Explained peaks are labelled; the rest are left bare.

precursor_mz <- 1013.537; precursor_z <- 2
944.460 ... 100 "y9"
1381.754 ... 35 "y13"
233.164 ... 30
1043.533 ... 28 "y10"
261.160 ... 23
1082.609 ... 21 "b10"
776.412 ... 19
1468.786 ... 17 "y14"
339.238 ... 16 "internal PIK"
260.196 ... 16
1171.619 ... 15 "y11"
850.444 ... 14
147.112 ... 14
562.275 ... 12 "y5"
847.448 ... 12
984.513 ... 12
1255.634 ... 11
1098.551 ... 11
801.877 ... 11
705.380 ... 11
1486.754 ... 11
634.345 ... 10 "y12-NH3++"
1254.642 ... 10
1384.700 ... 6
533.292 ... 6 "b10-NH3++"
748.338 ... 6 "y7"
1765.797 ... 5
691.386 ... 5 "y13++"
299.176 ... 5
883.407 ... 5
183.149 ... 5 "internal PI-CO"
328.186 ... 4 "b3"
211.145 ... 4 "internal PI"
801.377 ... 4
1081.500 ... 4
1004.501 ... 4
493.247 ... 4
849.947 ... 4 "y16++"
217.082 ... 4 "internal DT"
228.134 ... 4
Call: VLDTESPIKVPVGEGC[+57.0215]LGR
Match confidence: fairly high, 90%
Alternatives: -
Chemical formula: C87H148N24O29S; Share of listed intensity explained: 54%; Protein match: ATP synthase subunit beta (PANT1444_LOCUS20575, A0A7S0I4T9); Species: Phaeocystis antarctica; Order taken from the database: V1-D3, T4-E5, P7-I8, P11-V12, G13-E14, G15-R19
Likely also present: FLYSMEGVNHAAATSGEIK (2+), giving 147.112: y1, 260.196: y2, 261.160: b2, 705.380: y7, 776.412: y8, 847.448: y9, 984.513: y10, 1098.551: y11, 1254.642: y13

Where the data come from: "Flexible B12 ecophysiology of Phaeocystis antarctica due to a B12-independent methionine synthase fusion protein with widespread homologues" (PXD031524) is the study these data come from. This sample is of Phaeocystis antarctica origin. Enzymatic digestion was performed using trypsin. The mass spectrometer used for acquisition was Q Exactive.